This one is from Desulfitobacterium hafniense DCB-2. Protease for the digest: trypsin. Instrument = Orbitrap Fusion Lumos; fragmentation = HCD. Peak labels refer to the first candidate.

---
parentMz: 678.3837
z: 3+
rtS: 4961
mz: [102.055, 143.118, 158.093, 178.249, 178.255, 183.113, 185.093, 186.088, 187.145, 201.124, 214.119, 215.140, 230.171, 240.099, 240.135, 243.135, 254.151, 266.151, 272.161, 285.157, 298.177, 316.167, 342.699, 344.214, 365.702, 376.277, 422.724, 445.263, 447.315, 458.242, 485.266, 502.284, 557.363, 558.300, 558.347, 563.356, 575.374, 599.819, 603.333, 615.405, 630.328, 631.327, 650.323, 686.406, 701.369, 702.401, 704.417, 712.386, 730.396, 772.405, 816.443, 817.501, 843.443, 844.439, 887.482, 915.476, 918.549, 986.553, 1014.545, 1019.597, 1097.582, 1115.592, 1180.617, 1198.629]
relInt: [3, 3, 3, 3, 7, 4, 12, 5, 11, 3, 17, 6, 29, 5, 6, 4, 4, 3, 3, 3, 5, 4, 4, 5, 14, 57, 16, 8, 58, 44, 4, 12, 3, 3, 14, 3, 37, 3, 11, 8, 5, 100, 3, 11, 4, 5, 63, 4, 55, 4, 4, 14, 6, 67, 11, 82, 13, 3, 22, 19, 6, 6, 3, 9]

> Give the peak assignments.
102.055	imm. E
158.093	int. NA-CO
183.113	int. VT-H2O
186.088	int. NA
187.145	int. TI-CO
201.124	int. VT
214.119	int. VN
215.140	int. TI
230.171	whole tag
243.135	int. IE
254.151	int. AVT-H2O
272.161	int. AVT
285.157	int. VNA
344.214	b1
376.277	y1
445.263	b2
447.315	y2
502.284	b3
557.363	y3-H2O
558.347	y3-NH3
575.374	y3
603.333	a4
631.327	b4
686.406	y4-H2O
702.401	a5
704.417	y4
712.386	b5-H2O
730.396	b5
816.443	a6
817.501	y5
844.439	b6
887.482	a7
915.476	b7
918.549	y6
986.553	a8
1014.545	b8
1019.597	y7
1097.582	b9-H2O
1115.592	b9
1198.629	b10-H2O

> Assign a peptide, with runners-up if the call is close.
1. [TMT6plex]-NTGEVNAVTTIEQAK[TMT6plex]: 99%